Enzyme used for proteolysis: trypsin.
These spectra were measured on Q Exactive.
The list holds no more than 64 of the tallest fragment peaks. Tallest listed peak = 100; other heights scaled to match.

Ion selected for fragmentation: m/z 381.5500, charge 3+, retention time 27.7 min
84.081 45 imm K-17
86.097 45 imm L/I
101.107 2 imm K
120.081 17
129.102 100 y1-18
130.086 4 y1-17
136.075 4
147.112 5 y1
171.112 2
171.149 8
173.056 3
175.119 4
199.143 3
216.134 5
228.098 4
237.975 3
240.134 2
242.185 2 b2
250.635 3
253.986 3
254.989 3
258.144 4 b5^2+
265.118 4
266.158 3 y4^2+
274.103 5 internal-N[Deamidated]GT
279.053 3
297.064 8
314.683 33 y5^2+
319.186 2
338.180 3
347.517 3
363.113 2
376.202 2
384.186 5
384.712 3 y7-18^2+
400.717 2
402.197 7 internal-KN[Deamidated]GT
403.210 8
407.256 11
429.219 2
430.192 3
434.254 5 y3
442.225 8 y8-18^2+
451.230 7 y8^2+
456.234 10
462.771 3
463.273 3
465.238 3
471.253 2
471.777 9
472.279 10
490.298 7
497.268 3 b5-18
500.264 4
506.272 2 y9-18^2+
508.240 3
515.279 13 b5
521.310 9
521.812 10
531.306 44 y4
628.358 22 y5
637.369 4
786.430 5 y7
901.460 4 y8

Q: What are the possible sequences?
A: {"IKN[Deamidated]GTPPMRK": "99%"}

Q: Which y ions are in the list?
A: y1, y3, y4, y5, y7 and y8.

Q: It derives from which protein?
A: Splicing factor 3B subunit 1 (SF3B1, O75533, Homo sapiens), residues 504 to 513; it is shared, with other genes numbering 1.

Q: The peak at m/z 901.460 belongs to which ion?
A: It is y8 at m/z 901.460: the last 8 residues (NGTPPMRK), charge 1+.